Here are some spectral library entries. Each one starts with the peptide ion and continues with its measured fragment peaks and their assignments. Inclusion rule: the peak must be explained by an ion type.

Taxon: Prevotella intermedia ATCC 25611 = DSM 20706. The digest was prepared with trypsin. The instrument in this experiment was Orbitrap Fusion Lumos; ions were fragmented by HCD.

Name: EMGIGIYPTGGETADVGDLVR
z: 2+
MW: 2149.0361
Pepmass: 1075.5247
#Ion m/z	Relative	Annotation
136.075	536	Imm-Y
143.117	633	int GI-28
171.112	366	int GI
175.118	583	y(1)
243.079	609	b(2)-18
300.100	365	b(3)-18
318.111	720	b(3)
387.271	1366	y(3)
413.185	800	b(4)-18
460.221	352	a(5)
470.206	1437	b(5)-18
488.217	785	b(5)
559.319	582	y(5)
573.305	607	a(6)
583.289	409	b(6)-18
601.300	379	b(6)
658.387	2558	y(6)
693.846	855	y(14)(2+)
773.413	435	y(7)
775.377	1053	y(15)(2+)
844.449	423	y(8)
945.497	787	y(9)
1131.562	655	y(11)
1188.582	1334	y(12)
1289.629	847	y(13)
1368.669	552	y(14)-18
1386.682	9999	y(14)
1531.729	359	y(15)-18
1549.745	3488	y(15)
1662.830	403	y(16)
1719.851	1423	y(17)
Confidence: 0.99

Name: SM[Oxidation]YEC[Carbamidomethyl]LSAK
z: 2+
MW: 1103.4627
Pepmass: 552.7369
#Ion m/z	Relative	Annotation
84.081	1629	Imm-K-17
86.097	1064	Imm-L/I
129.103	5737	y(1)-18
130.087	1263	y(1)-17
136.076	1988	Imm-Y
147.113	1809	y(1)
171.077	2702	b(2)-64
200.140	608	y(2)-18
218.151	570	y(2)
235.076	4060	b(2)
305.184	2264	y(3)
398.140	560	b(3)
418.268	1052	y(4)
453.146	851	int YEC[Carbamidomethyl]
520.742	2546	precursor-64(2+)
578.300	1965	y(5)
707.344	2778	y(6)
870.408	9999	y(7)
Confidence: 0.99

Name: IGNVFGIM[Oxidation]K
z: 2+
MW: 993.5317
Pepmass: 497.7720
#Ion m/z	Relative	Annotation
86.096	9999	Imm-L/I
87.055	859	Imm-N
120.080	799	Imm-F
129.102	744	y(1)-18
143.117	787	a(2)
147.112	621	y(1)
171.112	2220	b(2)
172.071	443	int GN
186.123	1526	int NV-28
214.118	471	int NV
230.149	571	y(2)-64
285.155	2968	b(3)
294.148	2135	y(2)
400.255	1246	y(4)-64
464.253	2301	y(4)
547.323	2517	y(5)-64
611.321	4343	y(5)
646.392	837	y(6)-64
710.389	756	y(6)
760.435	1139	y(7)-64
817.456	2844	y(8)-64
824.433	1192	y(7)
864.427	754	y(8)-17
881.453	3540	y(8)
Confidence: 0.99